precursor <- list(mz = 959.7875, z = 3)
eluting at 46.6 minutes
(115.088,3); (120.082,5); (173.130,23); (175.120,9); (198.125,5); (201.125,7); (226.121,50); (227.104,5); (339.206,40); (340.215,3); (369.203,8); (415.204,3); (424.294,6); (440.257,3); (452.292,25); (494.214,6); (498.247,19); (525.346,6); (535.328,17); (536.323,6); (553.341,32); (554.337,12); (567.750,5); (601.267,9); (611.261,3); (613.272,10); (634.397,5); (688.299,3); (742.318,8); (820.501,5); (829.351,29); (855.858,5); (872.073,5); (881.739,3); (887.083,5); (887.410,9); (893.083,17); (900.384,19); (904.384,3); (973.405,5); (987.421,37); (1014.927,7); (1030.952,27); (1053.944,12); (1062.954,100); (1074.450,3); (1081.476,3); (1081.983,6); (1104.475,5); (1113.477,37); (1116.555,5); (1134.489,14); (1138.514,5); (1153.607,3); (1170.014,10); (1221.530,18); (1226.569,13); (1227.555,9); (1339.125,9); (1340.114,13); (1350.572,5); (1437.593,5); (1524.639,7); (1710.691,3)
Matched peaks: y1 (175.120), y3 (369.203), y4 (498.247), y5 (613.272), y6 (742.318), y7 (829.351), y8 (900.384), y9 (987.421), y9++ (494.214), y10 (1134.489), y10++ (567.750), y11 (1221.530), y11++ (611.261), y12 (1350.572), y13 (1437.593), y14 (1524.639), y16 (1710.691), y16++ (855.858), y20++ (1062.954), y21++ (1113.477), y22++ (1170.014), y23++ (1226.569), y25++ (1339.125), y25+++ (893.083), b2 (201.125), y20-CH4SO++ (1030.952), y20-H2O++ (1053.944), y21-CH4SO++ (1081.476), y21-H2O++ (1104.475), b6-H2O (634.397), a2 (173.130), int(PQ-CO) (198.125), int(PQ) (226.121), int(PQL) (339.206), int(PGLM(+15.99)) (415.204), int(PQLL) (452.292), int(PQLLT) (553.341), int(PGLM(+15.99)GE) (601.267), F immonium (120.082), y21-CH4SO++ isotope (1081.983)
Peptide: TVPQLLTPGLM(+15.99)GESSESFSASEDEGHR, probability 0.99
PTMs: oxidation on M11; Molecular formula: C120H189N33O47S; Calculated mass: 2876.3134 Da; Error: +9.5 ppm; Matched intensity: 82%; Protein: Phosphatase and actin regulator 2 (PHACTR2, O75167); Location: 410-436; Organism: Homo sapiens; Observed mass: 2876.341 Da; Order not shown by the fragments: T1-V2, P3-Q4, P8-M11, G12-E13, G25-H26

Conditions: This sample is of Homo sapiens origin. Peptides were generated by digestion with trypsin. The peptide ions were fragmented by HCD.